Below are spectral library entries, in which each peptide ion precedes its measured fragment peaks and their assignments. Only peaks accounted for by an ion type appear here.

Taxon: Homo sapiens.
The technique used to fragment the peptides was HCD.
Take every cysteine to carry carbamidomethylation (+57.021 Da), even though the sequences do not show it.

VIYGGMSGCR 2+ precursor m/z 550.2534
> [887.35,1.00] (y8)
> [185.16,0.72] (a2)
> [724.28,0.49] (y7)
> [136.08,0.31] (imm(Y))
> [213.16,0.26] (b2)
> [667.26,0.18] (y6)
> [479.20,0.14] (y4)
> [221.09,0.05] (int(YG))
> [278.11,0.05] (int(YGG))
> [610.24,0.05] (y5)
> [444.18,0.04] (y8(2+))
> [392.17,0.04] (y3)
> [175.12,0.04] (y1)
> [870.33,0.03] (y8-NH3)
> [1000.43,0.03] (y9)
> [193.10,0.03] (int(YG-CO))
Probability: 0.99

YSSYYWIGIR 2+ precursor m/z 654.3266
> [136.08,1.00] (imm(Y))
> [223.11,0.42] (a2)
> [807.45,0.40] (y6)
> [644.39,0.36] (y5)
> [1057.55,0.31] (y8)
> [345.22,0.22] (y3)
> [251.10,0.20] (b2)
> [320.12,0.20] (b3-H2O)
> [458.31,0.18] (y4)
> [1144.58,0.16] (y9)
> [970.52,0.14] (y7)
> [175.12,0.13] (y1)
> [233.09,0.12] (b2-H2O)
> [396.16,0.07] (int(SYY-H2O))
> [159.09,0.06] (imm(W))
> [299.14,0.04] (int(YY-CO))
> [483.19,0.04] (b4-H2O)
> [327.13,0.03] (int(YY))
> [350.15,0.03] (int(YW))
> [414.16,0.03] (int(SYY))
> [338.13,0.03] (b3)
Probability: 0.99

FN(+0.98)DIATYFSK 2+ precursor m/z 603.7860
> [120.08,1.00] (imm(F))
> [378.13,0.27] (b3)
> [229.12,0.19] (int(DI))
> [716.36,0.19] (y6)
> [235.11,0.17] (a2)
> [201.12,0.17] (int(DI-CO))
> [263.10,0.16] (b2)
> [234.14,0.14] (y2)
> [381.21,0.11] (y3)
> [136.08,0.10] (imm(Y))
> [645.32,0.09] (y5)
> [147.11,0.08] (y1)
> [129.10,0.07] (y1-H2O)
> [944.47,0.07] (y8)
> [544.28,0.06] (y4)
> [1059.49,0.05] (y9)
> [265.12,0.04] (int(TY))
> [829.44,0.03] (y7)
> [698.34,0.03] (y6-H2O)
> [401.20,0.03] (int(DIAT))
> [130.09,0.02] (y1-NH3)
> [216.13,0.02] (y2-H2O)
Probability: 0.99